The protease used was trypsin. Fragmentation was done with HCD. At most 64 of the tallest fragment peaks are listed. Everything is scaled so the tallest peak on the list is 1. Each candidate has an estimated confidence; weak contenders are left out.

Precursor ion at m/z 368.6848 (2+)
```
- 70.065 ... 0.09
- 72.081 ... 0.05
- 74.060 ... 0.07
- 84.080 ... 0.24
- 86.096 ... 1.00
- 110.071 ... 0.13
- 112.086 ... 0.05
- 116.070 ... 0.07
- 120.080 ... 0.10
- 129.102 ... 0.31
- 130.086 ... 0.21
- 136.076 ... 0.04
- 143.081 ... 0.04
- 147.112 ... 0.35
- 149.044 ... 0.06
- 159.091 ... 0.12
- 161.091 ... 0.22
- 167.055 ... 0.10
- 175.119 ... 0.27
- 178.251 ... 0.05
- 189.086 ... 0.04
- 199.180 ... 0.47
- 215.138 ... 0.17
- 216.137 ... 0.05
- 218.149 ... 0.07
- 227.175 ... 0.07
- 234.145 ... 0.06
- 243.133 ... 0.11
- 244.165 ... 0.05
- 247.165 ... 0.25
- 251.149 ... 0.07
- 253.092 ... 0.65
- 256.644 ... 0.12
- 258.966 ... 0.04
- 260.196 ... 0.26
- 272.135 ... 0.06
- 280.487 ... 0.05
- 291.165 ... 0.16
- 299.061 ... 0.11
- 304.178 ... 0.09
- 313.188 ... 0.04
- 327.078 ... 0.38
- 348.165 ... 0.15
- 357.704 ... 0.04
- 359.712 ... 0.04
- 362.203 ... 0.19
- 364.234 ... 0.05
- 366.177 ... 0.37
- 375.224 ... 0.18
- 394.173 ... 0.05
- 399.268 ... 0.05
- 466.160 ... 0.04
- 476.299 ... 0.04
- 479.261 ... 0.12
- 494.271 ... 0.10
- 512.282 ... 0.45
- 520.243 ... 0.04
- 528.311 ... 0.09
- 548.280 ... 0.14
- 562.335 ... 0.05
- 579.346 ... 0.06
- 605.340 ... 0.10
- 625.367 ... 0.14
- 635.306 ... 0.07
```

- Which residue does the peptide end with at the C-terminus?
  K, that is, lysine.

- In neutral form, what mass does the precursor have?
  In daltons, 735.355, from (m/z − 1.00728) × 2.

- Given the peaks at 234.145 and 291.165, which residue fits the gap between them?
  Measured gap 57.020 versus residue mass 57.021: a match to glycine (G).

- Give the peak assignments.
  147.112 is y(1) +K | 234.145 is y(2) +S | 291.165 is y(3) +G | 362.203 is y(4) +A | 548.280 is y(5) +W | 635.306 is y(6) +S | 189.086 is b(2) +TS | 129.102 is y(1)-H2O | 130.086 is y(1)-NH3 | 216.137 is y(2)-H2O | 74.060 is a(1) | 161.091 is a(2) | 84.080 is imm K-NH3 | 159.091 is imm W

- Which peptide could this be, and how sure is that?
  TSWAGSK
Match confidence: 0.99

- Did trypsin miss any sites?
  Missed sites: 0.